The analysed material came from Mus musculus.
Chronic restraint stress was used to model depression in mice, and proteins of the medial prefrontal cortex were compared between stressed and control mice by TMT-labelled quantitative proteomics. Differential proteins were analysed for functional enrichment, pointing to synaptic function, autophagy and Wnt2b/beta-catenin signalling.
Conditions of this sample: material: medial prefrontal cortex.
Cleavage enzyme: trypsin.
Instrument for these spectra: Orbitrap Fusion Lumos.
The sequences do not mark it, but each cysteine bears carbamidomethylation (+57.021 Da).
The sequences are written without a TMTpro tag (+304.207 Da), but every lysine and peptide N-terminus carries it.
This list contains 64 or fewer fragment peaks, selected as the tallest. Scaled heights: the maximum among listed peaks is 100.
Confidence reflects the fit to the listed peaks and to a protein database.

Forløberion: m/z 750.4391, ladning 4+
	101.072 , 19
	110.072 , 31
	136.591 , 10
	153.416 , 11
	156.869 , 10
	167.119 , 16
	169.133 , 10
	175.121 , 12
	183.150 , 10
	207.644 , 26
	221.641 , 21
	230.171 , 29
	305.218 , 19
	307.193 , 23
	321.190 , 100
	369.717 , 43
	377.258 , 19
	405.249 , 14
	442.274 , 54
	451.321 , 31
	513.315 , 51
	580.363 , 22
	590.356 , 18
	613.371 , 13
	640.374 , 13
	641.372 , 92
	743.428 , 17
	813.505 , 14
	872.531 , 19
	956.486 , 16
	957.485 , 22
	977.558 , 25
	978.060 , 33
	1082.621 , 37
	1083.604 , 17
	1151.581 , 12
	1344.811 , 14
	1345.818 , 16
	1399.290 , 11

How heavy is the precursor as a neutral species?
2997.727 Da. Working: subtract the proton mass 1.00728 from the m/z, then multiply by 4.

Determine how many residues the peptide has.
A total of 18 residues.

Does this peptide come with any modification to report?
None to report.

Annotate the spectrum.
[(321.190, "b3^2+"), (641.372, "b3"), (442.274, "b1"), (513.315, "b2"), (369.717, "b4^2+"), (1082.621, "y6"), (978.060, "y11^2+ 13C"), (110.072, "immonium H"), (451.321, "y1"), (977.558, "y11^2+"), (580.363, "y2"), (221.641, "b1^2+"), (101.072, "immonium Q"), (743.428, "y3"), (405.249, "int. PPPL"), (613.371, "a3")]

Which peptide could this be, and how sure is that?
HAQPPPLPVQKDPELYEK
Probability: 99%

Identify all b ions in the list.
b1, b2, b3 and b4.

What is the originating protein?
SR-related and CTD-associated factor 8 (Scaf8, Q6DID3), residues 1219 to 1236.

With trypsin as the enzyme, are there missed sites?
1 missed, following K11.